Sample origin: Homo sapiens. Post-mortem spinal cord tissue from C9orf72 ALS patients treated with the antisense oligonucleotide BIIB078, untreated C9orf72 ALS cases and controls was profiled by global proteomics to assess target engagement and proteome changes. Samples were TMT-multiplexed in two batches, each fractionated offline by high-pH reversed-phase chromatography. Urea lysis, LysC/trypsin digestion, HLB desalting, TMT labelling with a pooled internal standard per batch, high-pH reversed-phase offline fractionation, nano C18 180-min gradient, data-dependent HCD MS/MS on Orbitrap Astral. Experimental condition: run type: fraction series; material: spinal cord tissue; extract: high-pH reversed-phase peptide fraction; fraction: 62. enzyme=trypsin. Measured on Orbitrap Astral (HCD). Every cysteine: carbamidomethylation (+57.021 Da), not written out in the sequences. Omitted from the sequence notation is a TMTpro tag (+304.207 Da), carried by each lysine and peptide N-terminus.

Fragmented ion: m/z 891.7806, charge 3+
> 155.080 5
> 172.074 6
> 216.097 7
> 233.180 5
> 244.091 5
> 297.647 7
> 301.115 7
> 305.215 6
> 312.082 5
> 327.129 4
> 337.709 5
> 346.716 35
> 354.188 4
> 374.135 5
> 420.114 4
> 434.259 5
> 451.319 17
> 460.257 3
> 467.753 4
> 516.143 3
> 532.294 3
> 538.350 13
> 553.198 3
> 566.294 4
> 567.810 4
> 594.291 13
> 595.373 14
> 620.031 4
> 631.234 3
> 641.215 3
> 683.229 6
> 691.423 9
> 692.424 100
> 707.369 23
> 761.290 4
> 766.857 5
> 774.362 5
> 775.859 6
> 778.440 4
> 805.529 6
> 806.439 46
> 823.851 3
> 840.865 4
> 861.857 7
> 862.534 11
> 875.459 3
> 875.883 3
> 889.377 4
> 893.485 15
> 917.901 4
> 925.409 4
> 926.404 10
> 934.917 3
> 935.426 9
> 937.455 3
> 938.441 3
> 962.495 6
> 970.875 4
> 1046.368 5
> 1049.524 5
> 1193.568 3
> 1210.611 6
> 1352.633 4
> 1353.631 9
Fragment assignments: 692.42 is y4; 806.44 is b4; 346.72 is y4 2+; 707.37 is b3; 451.32 is y1; 893.49 is b5; 595.37 is y3; 538.35 is y2; 594.29 is b2; 862.53 is y6; 1353.63 is b10; 301.12 is int(ENG); 216.10 is int(NT); 305.22 is cleaved tag; 962.50 is b6-H2O; 244.09 is int(EN); 337.71 is y4-H2O 2+; 155.08 is int(PG); 1049.52 is b7-H2O; 434.26 is b1; 566.29 is a2; 778.44 is a4; 875.46 is b5-H2O
Putative IDs:
#1 ECLVSSSGNDNTENGLPGSK - 99%
Modifications: only the fixed ones
Molecular formula: C97[13C]14H183N27[15N]4O42S
Theoretical neutral mass: 2672.3209 Da
Intensity explained: 66%
Bonds covered: 11 of 19
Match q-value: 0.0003
Taxon: Homo sapiens
Residues whose order the peaks leave open: S6-D10, N11-N14, G15-L16